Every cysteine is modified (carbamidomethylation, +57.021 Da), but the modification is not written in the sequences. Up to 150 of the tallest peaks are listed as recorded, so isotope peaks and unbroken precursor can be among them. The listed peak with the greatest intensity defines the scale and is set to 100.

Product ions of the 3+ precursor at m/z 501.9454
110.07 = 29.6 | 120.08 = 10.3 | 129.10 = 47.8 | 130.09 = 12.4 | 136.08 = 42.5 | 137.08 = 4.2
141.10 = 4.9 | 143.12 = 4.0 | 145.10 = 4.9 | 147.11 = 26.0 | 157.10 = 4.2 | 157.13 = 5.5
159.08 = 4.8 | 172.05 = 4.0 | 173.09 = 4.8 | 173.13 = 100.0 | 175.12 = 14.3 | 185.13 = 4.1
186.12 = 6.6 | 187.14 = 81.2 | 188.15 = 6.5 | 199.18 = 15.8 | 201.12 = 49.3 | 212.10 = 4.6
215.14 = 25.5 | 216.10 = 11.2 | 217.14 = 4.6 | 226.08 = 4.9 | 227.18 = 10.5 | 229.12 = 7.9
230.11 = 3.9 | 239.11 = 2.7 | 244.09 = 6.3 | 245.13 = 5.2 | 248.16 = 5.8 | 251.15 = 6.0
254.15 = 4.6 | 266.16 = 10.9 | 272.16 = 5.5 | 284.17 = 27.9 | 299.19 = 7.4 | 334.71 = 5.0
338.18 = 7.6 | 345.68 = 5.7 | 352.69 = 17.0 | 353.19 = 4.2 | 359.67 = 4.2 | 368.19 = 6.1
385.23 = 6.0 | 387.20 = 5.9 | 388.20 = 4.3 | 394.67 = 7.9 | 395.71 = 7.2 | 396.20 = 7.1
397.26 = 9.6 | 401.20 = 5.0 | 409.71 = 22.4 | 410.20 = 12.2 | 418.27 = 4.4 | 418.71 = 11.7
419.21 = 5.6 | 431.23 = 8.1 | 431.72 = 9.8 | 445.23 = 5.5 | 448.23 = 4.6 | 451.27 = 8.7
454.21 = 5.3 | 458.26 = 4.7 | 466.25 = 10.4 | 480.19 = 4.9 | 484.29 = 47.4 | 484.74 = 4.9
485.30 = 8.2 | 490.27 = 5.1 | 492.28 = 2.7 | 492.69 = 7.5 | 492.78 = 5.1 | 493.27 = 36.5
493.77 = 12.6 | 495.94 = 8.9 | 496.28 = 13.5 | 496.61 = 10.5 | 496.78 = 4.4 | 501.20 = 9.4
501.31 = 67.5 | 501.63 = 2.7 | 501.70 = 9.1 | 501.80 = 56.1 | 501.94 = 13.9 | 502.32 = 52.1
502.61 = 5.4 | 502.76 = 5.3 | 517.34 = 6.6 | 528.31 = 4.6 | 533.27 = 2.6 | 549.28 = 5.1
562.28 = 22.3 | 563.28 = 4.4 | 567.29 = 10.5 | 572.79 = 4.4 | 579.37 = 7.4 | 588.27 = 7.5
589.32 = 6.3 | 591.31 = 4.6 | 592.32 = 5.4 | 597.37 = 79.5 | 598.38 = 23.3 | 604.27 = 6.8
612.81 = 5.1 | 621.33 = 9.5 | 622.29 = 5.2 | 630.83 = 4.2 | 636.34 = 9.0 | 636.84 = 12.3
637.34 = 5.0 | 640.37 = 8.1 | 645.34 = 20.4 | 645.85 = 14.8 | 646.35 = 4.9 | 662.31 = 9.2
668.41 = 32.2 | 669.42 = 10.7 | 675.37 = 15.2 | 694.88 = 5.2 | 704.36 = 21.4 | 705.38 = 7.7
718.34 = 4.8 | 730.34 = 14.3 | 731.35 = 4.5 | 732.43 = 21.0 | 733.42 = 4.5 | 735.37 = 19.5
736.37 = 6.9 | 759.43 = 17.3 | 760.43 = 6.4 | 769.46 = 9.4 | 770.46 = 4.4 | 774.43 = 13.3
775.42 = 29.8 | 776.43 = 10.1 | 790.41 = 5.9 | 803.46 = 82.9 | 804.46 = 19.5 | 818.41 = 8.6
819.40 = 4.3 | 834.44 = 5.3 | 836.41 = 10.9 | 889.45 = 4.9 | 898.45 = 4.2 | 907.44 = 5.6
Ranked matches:
1) TLKDYNTALSLHK: 99%
PTMs: none; Molecular formula: C67H110N18O21; Error: +3.4 ppm; Bond coverage: 10 of 12; Protein match: RNA-binding protein 12B (RBM12B, Q8IXT5); Protein's organism: Homo sapiens; Residues the ladder does not order: T1-L2, K3-D4
Fragment matches:
110.07,imm(H)
129.10,y1-H2O
130.09,y1-NH3
136.08,imm(Y)
137.08,imm(Y) M+1
145.10,int. TA-CO
147.11,y1
157.13,int. AL-CO
173.09,int. TA
173.13,int. LS-CO
185.13,int. AL
187.14,a2
188.15,a2 M+1
201.12,int. LS
215.14,b2
216.10,int. NT
251.15,int. LH
254.15,int. ALS-H2O
266.16,y2-H2O
272.16,int. ALS
284.17,y2
299.19,y5++
334.71,y6++
338.18,int. SLH
359.67,b6-NH3++
368.19,b6++
385.23,y7++
397.26,y3
409.71,b7-H2O++
418.71,b7++
419.21,b7++ M+1
445.23,b8-H2O++
451.27,int. LSLH
458.26,b4
484.29,y4
485.30,y4 M+1
495.94,p-H2O+++
496.28,p-H2O+++ M+1
496.61,p-H2O+++ M+2
501.94,p+++
579.37,y5-H2O
597.37,y5
598.38,y5 M+1
621.33,b5
636.34,y11-H2O++
636.84,y11-NH3++
637.34,y11-NH3++ M+1
645.34,y11++
645.85,y11++ M+1
646.35,y11++ M+2
668.41,y6
669.42,y6 M+1
718.34,b6-NH3
735.37,b6
736.37,b6 M+1
769.46,y7
818.41,b7-H2O
836.41,b7
907.44,b8

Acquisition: The specimen is from Homo sapiens. Sample conditions: material: glioblastoma cell line cells. Fragmentation | HCD.